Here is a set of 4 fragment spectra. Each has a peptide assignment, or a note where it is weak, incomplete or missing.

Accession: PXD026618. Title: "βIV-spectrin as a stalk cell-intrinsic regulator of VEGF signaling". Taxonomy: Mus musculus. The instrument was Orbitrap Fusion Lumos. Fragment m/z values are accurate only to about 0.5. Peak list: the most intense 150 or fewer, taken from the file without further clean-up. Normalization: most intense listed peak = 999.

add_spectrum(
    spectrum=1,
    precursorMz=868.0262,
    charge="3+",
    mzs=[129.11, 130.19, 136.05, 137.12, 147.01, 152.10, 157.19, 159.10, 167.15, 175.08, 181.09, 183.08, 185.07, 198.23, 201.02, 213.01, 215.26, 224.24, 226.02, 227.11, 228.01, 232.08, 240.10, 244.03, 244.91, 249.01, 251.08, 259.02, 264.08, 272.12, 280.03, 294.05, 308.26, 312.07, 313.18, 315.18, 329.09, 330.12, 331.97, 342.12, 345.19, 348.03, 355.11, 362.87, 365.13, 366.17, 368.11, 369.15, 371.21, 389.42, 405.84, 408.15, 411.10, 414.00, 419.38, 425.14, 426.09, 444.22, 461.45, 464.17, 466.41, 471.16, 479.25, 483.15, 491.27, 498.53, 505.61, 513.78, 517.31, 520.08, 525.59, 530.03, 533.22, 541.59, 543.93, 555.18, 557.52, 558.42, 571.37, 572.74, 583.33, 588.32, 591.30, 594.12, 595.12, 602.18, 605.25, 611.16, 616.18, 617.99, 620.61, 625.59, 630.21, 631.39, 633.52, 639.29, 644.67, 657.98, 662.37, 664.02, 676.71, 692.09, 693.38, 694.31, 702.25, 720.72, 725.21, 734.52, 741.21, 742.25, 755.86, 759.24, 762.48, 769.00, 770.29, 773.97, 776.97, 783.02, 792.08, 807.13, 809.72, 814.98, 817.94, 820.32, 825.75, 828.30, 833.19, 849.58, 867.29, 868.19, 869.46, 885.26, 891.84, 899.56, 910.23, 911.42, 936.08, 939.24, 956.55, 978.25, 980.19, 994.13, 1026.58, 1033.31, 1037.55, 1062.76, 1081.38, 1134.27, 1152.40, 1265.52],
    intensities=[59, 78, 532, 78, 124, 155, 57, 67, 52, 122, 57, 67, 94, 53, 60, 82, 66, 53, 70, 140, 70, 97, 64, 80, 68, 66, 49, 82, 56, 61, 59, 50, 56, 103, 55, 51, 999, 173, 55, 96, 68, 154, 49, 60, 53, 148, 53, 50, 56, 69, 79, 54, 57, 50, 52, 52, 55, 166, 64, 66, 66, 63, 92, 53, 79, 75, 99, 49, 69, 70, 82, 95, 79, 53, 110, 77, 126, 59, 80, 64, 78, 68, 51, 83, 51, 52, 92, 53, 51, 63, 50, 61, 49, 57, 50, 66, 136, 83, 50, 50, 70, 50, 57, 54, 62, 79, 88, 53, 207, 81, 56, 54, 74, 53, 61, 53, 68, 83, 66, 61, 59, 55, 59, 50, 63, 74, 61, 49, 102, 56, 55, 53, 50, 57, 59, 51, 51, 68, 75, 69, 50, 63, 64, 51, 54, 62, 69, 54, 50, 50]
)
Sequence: DSYLSGSLSSGSLS(+79.97)GSES(+79.97)PSLDPGR
ID confidence: very low, 20%
Close rivals: DSYLSGSLSSGSLSGS(+79.97)ES(+79.97)PSLDPGR [very low, 20%]; DSYLSGSLSSGSLS(+79.97)GS(+79.97)ESPSLDPGR [very low, 10%]; DSYLSGSLSSGS(+79.97)LSGSES(+79.97)PSLDPGR [very low, 5%]
The doubt is over which residue is modified.
Marked peaks (best match): 136.05 is imm(Y), 175.08 is y1+, 185.07 is b2-H2O+, 232.08 is y2+, 312.07 is y3-NH3+ or b6++, 329.09 is y3+, 348.03 is b3-H2O+, 366.17 is b3+, 444.22 is y4+, 479.25 is b4+, 557.52 is y5+, 558.42 is y5+ M+1, 571.37 is b12++, 605.25 is b6-H2O+, 741.21 is y7+, 742.25 is y7+ M+1

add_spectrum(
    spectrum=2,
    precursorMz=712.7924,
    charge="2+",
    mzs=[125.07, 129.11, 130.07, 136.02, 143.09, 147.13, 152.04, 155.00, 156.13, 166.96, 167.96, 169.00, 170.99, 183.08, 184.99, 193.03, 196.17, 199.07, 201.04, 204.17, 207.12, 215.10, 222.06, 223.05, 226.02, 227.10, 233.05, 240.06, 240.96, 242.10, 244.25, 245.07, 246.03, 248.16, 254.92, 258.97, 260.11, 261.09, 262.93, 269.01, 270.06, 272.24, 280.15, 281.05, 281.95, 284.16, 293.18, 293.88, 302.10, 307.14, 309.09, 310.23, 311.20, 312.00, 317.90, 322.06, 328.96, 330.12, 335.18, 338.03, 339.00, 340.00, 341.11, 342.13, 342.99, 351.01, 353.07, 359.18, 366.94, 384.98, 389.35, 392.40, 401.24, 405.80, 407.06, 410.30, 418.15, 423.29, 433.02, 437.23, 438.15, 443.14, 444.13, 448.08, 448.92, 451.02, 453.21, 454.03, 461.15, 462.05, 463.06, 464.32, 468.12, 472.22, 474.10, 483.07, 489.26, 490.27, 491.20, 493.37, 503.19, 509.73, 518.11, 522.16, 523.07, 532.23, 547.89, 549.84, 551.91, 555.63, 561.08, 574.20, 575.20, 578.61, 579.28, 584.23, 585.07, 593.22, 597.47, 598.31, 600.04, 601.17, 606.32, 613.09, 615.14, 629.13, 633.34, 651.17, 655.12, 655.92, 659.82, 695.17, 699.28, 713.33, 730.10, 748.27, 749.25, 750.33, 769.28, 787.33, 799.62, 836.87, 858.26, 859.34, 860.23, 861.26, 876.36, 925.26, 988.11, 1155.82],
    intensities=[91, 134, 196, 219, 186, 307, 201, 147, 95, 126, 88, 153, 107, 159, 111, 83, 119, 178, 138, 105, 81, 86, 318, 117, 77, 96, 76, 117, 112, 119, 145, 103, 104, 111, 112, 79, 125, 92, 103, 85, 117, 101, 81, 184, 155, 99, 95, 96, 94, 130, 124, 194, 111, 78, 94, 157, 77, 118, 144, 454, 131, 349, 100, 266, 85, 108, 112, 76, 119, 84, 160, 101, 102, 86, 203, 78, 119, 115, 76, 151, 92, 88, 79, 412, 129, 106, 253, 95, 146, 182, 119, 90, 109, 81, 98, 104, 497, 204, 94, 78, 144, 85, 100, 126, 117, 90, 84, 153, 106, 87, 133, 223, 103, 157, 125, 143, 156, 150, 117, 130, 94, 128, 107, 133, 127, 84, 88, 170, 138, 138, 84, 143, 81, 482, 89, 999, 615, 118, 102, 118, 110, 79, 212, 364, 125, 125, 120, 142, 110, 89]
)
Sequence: S(+79.97)TS(+79.97)LQPEDFIK
ID confidence: low, 50%
Close rivals: ST(+79.97)S(+79.97)LQPEDFIK [low, 45%]; S(+79.97)T(+79.97)SLQPEDFIK [very low, 5%]
The doubt is over which residue is modified.
Marked peaks (best match): 147.13 is y1+, 170.99 is b2-H3PO4+, 242.10 is y2-H2O+, 260.11 is y2+, 269.01 is b2+, 338.03 is b3-H3PO4+, 407.06 is y3+, 451.02 is b4-H3PO4+, 522.16 is y4+, 651.17 is y5+, 748.27 is y6+, 749.25 is y6+ M+1, 859.34 is y7-NH3+, 860.23 is y7-NH3+ M+1, 876.36 is y7+

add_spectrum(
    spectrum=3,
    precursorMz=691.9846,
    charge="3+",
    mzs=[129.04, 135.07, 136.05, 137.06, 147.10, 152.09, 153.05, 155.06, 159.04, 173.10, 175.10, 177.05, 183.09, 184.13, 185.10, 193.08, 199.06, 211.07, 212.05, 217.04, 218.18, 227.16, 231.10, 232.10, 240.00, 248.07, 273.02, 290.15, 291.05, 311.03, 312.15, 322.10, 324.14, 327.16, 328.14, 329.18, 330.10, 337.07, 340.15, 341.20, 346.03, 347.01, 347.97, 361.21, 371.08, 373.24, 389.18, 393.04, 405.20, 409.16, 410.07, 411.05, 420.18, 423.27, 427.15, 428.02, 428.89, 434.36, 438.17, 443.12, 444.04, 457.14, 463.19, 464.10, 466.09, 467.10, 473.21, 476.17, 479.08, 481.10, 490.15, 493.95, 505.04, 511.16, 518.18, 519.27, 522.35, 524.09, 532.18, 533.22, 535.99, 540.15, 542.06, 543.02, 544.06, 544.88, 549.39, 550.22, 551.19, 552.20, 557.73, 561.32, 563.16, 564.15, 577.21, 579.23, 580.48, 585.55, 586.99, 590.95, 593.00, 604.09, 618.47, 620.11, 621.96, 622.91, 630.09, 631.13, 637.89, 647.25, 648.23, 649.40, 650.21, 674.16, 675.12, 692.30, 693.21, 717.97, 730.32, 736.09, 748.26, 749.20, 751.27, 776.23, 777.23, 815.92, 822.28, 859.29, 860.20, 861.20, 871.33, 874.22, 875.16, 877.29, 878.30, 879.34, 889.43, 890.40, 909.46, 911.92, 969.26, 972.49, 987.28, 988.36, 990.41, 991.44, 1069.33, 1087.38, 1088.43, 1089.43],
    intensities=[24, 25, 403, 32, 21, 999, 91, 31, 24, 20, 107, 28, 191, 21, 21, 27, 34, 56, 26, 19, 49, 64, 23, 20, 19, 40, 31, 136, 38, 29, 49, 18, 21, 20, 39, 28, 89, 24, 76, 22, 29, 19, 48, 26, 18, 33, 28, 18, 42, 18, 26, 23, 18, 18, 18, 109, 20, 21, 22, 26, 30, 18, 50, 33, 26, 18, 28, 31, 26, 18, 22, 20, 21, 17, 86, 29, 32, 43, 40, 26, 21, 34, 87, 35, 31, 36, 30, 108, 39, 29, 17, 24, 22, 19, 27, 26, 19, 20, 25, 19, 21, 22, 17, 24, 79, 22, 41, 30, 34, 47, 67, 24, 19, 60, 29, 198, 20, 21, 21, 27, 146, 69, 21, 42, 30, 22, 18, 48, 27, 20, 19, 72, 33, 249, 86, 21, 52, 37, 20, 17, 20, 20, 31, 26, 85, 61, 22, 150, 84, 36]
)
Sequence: S(+79.97)PGSPAAPELPIETELDDR
ID confidence: moderate, 70%
Close rivals: SPGS(+79.97)PAAPELPIETELDDR [very low, 30%]
The doubt is over which residue is modified.
Marked peaks (best match): 175.10 is y1+, 290.15 is y2+, 311.03 is b4-H3PO4+, 518.18 is y4+, 519.27 is y4+ M+1, 550.22 is b7-H3PO4+ or b12-H3PO4++, 577.21 is b6+, 648.23 is b7+, 649.40 is b7+ M+1, 748.26 is y6+, 874.22 is b9+, 875.16 is b9+ M+1, 877.29 is y7+, 878.30 is y7+ M+1, 987.28 is b10+, 990.41 is y8+, 991.44 is y8+ M+1, 1087.38 is y9+, 1088.43 is y9+ M+1

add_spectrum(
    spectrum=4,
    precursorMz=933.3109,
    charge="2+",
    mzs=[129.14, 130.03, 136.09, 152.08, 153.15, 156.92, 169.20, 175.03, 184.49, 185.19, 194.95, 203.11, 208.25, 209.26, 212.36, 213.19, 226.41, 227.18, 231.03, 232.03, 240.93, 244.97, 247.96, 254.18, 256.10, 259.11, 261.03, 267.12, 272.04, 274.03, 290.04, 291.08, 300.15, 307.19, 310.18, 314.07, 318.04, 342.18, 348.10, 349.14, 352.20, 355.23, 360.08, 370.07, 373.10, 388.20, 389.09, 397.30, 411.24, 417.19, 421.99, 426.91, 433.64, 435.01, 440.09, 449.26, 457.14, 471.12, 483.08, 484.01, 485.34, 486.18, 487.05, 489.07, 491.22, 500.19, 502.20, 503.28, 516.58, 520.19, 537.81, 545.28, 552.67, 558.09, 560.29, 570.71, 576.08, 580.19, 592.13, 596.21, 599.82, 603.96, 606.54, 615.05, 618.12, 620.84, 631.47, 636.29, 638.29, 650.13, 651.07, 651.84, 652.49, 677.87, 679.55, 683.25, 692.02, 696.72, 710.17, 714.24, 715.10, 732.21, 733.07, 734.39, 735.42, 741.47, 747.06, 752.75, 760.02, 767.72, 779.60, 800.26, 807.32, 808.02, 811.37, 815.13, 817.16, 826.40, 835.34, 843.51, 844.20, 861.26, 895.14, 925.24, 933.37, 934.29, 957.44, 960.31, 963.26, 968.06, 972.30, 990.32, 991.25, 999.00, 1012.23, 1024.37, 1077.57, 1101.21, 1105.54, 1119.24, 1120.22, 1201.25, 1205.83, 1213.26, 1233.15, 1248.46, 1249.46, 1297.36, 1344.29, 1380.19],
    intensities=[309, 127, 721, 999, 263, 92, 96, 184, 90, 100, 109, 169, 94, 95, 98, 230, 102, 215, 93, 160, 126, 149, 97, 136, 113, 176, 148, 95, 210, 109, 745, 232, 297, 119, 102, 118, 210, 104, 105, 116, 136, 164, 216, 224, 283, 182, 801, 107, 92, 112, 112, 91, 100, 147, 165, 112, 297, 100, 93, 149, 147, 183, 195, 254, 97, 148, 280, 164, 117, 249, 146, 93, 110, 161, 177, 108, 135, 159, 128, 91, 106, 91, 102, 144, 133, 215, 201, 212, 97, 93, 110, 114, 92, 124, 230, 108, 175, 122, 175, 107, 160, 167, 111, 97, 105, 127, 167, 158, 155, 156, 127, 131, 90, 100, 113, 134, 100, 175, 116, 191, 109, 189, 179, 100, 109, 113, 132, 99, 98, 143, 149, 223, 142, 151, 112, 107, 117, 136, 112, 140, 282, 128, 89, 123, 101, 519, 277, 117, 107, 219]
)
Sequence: KEDEDDEEEEMVS(+79.97)DS
ID confidence: moderate, 65%
Close rivals: KEDEDDEEEEMVSDS(+79.97) [very low, 35%]
The doubt is over which residue is modified.
Marked peaks (best match): 290.04 is y3-H3PO4+, 355.23 is b3-H2O+, 370.07 is y3-H2O+, 373.10 is b3+, 388.20 is y3+, 389.09 is y4-H3PO4+, 487.05 is y4+, 502.20 is b4+, 520.19 is y5-H3PO4+, 618.12 is y5+, 714.24 is b6-H2O+, 732.21 is b6+, 861.26 is b7+, 972.30 is b8-H2O+, 990.32 is b8+, 991.25 is b8+ M+1, 1248.46 is b10+